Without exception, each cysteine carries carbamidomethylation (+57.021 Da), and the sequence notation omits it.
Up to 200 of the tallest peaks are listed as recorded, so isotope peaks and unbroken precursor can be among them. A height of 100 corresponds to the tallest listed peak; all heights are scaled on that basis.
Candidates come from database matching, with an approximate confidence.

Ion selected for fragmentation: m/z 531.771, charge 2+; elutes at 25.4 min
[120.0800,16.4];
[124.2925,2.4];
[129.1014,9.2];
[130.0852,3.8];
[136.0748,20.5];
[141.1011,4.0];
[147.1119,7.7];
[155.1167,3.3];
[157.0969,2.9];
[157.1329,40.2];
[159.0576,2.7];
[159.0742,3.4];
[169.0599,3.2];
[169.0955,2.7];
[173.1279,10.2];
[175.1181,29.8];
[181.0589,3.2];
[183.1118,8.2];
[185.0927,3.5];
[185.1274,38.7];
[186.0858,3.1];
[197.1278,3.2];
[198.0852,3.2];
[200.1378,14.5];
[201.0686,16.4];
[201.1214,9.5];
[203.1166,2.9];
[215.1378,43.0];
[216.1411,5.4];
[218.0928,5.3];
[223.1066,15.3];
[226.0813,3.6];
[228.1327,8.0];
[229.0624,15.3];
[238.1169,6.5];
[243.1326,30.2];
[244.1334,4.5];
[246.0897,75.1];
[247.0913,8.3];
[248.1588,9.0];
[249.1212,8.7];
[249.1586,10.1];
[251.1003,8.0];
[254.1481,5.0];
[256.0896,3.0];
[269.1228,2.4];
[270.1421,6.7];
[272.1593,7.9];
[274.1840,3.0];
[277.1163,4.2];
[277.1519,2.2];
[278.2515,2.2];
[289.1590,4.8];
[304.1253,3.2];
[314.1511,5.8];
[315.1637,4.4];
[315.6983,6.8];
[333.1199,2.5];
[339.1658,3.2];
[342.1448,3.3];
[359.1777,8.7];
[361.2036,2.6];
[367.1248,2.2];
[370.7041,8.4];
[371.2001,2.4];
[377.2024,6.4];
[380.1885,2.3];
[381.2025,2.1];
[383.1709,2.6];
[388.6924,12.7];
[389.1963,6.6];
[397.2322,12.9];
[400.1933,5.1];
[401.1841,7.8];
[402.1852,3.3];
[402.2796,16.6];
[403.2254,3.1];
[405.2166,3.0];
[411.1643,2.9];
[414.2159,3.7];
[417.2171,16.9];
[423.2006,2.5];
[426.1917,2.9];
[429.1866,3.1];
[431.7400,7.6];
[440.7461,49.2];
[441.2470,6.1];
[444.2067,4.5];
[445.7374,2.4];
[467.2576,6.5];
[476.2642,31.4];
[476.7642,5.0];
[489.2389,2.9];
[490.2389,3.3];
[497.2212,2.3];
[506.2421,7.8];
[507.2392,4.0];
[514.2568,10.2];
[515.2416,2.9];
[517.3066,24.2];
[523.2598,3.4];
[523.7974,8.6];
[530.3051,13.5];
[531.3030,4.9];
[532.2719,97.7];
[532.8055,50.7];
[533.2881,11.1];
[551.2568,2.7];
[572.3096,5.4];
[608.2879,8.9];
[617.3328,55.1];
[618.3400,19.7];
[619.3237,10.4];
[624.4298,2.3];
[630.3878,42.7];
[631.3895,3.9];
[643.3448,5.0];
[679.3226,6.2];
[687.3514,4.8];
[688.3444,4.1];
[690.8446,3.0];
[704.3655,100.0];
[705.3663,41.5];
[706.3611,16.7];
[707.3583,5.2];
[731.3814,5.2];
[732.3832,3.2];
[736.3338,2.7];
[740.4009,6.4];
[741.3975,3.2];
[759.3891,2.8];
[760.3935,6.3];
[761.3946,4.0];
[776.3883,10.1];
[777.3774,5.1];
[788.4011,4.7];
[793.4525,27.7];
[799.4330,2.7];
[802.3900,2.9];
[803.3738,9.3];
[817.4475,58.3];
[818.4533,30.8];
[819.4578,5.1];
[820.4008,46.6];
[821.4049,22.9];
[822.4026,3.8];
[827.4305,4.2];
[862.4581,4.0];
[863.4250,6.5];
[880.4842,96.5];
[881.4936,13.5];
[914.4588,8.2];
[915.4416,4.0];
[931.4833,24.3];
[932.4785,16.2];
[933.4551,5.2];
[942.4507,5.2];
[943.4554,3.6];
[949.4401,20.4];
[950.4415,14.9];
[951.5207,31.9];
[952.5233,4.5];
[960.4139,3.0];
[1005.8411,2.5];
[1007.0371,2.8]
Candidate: MNLSSIQNR (secure)
Mods: none | Calculated mass: 1061.5288 Da | Intensity explained: 28% | Backbone bonds with an ion: 7 of 8 | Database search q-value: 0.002 | Protein's organism: Caenorhabditis elegans
Peak labels: 175.1181 [y(1)], 218.0928 [a(2)], 229.0624 [b(2)-NH3], 246.0897 [b(2)], 247.0913 [b(2) iso1], 289.1590 [y(2)], 315.1637 [int(NLS)], 342.1448 [b(3)-NH3], 359.1777 [b(3)], 400.1933 [y(3)-NH3], 417.2171 [y(3)], 523.2598 [p-NH3 2+], 617.3328 [y(5)], 618.3400 [y(5) iso1], 704.3655 [y(6)], 705.3663 [y(6) iso1], 799.4330 [y(7)-H2O], 817.4475 [y(7)], 818.4533 [y(7) iso1], 819.4578 [y(7) iso2], 914.4588 [y(8)-NH3], 931.4833 [y(8)], 932.4785 [y(8) iso1]

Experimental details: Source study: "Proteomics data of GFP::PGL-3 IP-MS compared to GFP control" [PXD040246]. The sample was sourced from Caenorhabditis elegans. Peptides were generated by digestion with trypsin. For these measurements the instrument was Orbitrap Exploris 480 and fragmentation was done by HCD.